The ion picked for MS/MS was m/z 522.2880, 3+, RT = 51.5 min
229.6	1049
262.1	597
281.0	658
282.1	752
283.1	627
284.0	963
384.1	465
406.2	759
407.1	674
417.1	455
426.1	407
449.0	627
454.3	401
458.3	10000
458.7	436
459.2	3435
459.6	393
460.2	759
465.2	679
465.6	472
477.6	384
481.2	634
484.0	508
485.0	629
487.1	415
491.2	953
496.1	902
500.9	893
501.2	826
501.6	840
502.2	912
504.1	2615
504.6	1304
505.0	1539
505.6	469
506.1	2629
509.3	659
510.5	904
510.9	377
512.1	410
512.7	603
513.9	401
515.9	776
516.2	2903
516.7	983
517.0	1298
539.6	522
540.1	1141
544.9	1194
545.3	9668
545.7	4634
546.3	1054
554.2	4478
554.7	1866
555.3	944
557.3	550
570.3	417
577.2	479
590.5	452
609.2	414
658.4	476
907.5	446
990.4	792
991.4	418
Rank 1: IGQSNFFLTVPVSR
Probability correct: 85%
Elemental formula: C72H113N19O20
Calculated monoisotopic mass: 1563.8409 Da
Error: +0.8 ppm
Explained intensity: 36%
Bond coverage: 5 of 13
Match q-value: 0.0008
Identified fragments:
y4++: 229.6
y2+: 262.1
b8++: 454.3
y4+: 458.3
precursor-H2O+++: 516.7
b10-H2O++: 545.3
b10++: 554.2
y5+: 557.3
y10++: 590.5
y6+: 658.4
b8+: 907.5

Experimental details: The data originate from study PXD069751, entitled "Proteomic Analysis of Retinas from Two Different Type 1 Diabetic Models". The biological material was derived from Mus musculus. The study compares retinal proteomes of two mouse models of type 1 diabetic retinopathy, the genetic Ins2 Akita model and streptozotocin-induced diabetes, each against age-matched wild-type controls about 16 weeks after diabetes onset. Experimental condition: material: retina. enzyme=trypsin. Fragmentation: CID; instrument: Orbitrap Eclipse. Fragment m/z values are accurate only to about 0.5.